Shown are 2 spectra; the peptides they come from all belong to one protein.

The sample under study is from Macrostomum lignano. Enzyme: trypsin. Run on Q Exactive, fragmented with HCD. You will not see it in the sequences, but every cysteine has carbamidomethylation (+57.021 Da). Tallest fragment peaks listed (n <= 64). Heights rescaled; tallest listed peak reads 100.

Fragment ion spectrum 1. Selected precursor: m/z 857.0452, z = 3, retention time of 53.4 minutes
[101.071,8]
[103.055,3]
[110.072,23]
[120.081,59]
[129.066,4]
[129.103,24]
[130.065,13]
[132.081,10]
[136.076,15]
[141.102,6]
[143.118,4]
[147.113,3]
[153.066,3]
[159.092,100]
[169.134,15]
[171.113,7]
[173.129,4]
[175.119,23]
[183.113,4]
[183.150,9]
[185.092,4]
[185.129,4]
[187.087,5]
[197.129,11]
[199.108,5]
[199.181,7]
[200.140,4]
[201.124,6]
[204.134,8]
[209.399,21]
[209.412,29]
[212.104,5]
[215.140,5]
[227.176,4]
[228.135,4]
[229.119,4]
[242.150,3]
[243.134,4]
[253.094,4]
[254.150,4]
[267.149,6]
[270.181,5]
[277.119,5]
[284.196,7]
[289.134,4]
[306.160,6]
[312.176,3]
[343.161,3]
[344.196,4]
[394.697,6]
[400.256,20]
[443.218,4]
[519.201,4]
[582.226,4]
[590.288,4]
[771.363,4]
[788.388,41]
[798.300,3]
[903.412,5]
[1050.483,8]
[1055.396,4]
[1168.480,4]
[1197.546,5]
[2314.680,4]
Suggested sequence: SNQHDTDSTSLWFFDPTFMHR, probability 99%
Matched peaks:
ion	m/z
imm(W)	159.092
imm(F)	120.081
y(6)	788.388
y(1)	175.119
imm(H)	110.072
imm(Q)	101.071
y(8)	1050.483
int(PT-CO)	171.113
int(SL)	201.124
y(6)^2	394.697
y(7)	903.412
int(PT)	199.108
y(9)	1197.546
y(4)	590.288
b(10)-H2O	1055.396
b(5)	582.226
y(3)	443.218
y(6)-NH3	771.363
int(SL-CO)	173.129
int(HD)	253.094
int(SL-H2O)	183.113
b(11)-H2O	1168.480
y(2)	312.176
b(7)	798.300

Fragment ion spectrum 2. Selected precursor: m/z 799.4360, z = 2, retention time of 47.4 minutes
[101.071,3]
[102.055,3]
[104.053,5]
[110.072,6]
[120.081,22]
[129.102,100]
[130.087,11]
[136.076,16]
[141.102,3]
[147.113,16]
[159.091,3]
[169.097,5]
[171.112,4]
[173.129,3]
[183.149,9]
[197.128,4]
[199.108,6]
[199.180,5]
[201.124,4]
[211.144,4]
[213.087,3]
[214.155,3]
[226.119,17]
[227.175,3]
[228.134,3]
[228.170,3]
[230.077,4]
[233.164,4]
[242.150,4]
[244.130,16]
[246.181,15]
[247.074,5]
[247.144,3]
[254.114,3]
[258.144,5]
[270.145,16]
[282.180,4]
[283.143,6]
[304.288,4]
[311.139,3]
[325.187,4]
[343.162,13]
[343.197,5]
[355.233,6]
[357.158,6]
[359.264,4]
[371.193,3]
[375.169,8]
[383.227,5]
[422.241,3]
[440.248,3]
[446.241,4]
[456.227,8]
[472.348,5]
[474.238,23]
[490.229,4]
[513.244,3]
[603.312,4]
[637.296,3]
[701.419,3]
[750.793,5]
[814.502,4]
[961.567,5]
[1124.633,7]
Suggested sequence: MDKVYFINDLIVK, probability 99%
Matched peaks:
ion	m/z
y(1)-H2O	129.102
b(4)	474.238
imm(F)	120.081
imm(Y)	136.076
y(1)	147.113
y(2)	246.181
int(IND)	343.162
y(1)-NH3	130.087
b(4)-H2O	456.227
b(3)	375.169
y(9)	1124.633
b(3)-H2O	357.158
imm(M)	104.053
y(4)	472.348
b(2)	247.074
y(8)	961.567
int(DKV)	343.197
y(3)	359.264
int(FIND)	490.229
a(4)	446.241
y(7)	814.502
y(2)-H2O	228.170
y(6)	701.419
b(5)	637.296

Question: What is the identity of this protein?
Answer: Ig-like domain-containing protein (A0A1I8I158).

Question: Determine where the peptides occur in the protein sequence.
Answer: MDKVYFINDLIVK (75-87), SNQHDTDSTSLWFFDPTFMHR (88-108).

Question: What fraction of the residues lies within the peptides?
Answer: 34 of 1248 residues, which is 3%.